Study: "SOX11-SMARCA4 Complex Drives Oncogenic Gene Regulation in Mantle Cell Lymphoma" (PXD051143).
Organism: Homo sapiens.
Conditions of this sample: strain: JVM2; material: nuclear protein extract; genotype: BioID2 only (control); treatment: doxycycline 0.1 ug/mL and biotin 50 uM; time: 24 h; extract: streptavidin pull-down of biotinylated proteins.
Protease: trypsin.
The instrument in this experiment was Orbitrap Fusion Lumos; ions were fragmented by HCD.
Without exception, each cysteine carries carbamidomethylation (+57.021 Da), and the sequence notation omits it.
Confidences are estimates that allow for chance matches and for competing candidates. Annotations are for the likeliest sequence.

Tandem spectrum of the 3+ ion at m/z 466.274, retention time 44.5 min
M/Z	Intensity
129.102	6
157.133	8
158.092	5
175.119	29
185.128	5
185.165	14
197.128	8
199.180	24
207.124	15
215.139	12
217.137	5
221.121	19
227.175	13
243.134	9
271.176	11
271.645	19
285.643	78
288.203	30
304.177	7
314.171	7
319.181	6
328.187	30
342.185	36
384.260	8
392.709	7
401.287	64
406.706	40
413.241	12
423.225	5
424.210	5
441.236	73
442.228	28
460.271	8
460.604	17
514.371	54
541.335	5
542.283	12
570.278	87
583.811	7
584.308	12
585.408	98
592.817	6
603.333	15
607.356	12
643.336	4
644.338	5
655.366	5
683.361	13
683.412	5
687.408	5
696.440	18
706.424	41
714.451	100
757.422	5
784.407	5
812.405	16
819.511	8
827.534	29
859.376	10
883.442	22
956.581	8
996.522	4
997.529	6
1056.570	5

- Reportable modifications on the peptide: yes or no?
  No reportable modification.

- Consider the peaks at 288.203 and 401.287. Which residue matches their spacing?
  Gap: 113.084 | Match: leucine or isoleucine (L/I) | Residue mass: 113.084

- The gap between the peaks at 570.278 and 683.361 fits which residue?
  The peaks are 113.083 apart, matching leucine or isoleucine (L/I) with residue mass 113.084.

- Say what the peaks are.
  y1 at 175.119, y2 at 288.203, y3 at 401.287, y4 at 514.371, y5 at 585.408, y6 at 714.451, y7 at 827.534, y8 at 956.581, b2 at 304.177, b3 at 441.236, b3++ at 221.121, b4 at 570.278, b4++ at 285.643, b5 at 683.361, b5++ at 342.185, b6 at 812.405, b6++ at 406.706, b7 at 883.442, b7++ at 442.228, b8 at 996.522, y1-NH3 at 158.092, y2-NH3 at 271.176, y3-NH3 at 384.260, y6-H2O at 696.440, b3-H2O at 423.225, b3-NH3 at 424.210, b10-NH3++ at 603.333, a3 at 413.241, a4 at 542.283, a5 at 655.366, a6 at 784.407, prec-H2O+++ at 460.271, int. AI-CO at 157.133, int. AI at 185.128, int. II-CO at 199.180, int. EL-CO at 215.139, int. II at 227.175, int. EL at 243.134, int. LEA at 314.171

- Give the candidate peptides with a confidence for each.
  RFHELEAIILR (high)

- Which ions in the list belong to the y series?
  y1, y2, y3, y4, y5, y6, y7 and y8.

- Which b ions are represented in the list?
  b2, b3, b4, b5, b6, b7 and b8.

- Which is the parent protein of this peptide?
  CXXC-type zinc finger protein 1 (CXXC1, Q9P0U4), residues 450 to 460.

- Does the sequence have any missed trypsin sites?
  After R1; 1 in total.